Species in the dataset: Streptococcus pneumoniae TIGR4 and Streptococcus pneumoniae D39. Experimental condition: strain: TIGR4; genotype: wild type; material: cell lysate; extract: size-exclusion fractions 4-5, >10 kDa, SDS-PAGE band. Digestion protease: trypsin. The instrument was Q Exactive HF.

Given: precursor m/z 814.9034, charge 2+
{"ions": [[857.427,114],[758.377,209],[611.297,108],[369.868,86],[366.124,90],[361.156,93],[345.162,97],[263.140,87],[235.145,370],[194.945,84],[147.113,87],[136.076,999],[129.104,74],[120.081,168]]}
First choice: VYGGTFFVFSDYVK, 0.90
Mods: none
Theoretical neutral mass: 1627.7922 Da
Share of listed intensity explained: 80%
Backbone bonds with an ion: 5 of 13
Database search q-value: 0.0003
Ions assigned: 136.076 imm Y; 235.145 a2; 758.377 y6; 120.081 imm F; 857.427 y7; 611.297 y5; 147.113 y1; 263.140 b2